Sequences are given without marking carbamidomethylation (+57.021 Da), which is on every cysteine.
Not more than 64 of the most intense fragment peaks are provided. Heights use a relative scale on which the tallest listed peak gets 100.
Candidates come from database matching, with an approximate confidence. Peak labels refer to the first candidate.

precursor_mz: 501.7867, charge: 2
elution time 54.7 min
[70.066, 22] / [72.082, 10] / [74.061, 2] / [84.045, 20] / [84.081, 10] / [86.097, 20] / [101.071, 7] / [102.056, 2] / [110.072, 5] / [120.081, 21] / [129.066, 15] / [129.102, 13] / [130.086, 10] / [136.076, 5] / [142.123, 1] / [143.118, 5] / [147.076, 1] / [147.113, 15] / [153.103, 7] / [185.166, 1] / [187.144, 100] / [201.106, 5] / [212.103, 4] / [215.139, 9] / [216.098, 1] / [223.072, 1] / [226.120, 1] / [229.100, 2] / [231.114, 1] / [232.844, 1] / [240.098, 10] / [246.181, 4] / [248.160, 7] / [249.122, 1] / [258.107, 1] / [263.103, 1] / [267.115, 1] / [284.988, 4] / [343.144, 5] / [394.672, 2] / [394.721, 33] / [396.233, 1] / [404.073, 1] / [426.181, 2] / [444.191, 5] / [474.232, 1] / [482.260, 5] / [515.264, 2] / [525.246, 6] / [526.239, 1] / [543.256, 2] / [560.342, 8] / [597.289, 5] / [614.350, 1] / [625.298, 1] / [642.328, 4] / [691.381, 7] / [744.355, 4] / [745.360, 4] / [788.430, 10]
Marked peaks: 147.113 y1 | 246.181 y2 | 560.342 y5 | 691.381 y6 | 788.430 y7 | 394.721 y7²⁺ | 215.139 b2 | 129.102 y1-H2O | 130.086 y1-NH3 | 74.061 a1 | 187.144 a2 | 201.106 PM-CO internal | 216.098 NT internal | 229.100 PM internal | 343.144 PMN internal | 444.191 PMNT internal | 543.256 PMNTV internal | 642.328 PMNTVV internal | 70.066 Imm-P | 72.082 Imm-V | 84.081 Imm-K-NH3 | 86.097 Imm-L/I
Best candidate: TLPMNTVVK
P(correct): 0.99
Lower-ranked matches: nothing close
Elemental formula: C44H79N11O13S | Calculated monoisotopic mass: 1001.5580 Da | Precursor mass error: +0.9 ppm | Cleavages seen: 5 of 8 | Source protein: Endolytic peptidoglycan transglycosylase RlpA (rlpA, O26091) | Residues: 149-157 | Protein's organism: Helicobacter pylori

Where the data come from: Recorded for this sample: organism: Helicobacter pylori. The protease used was trypsin.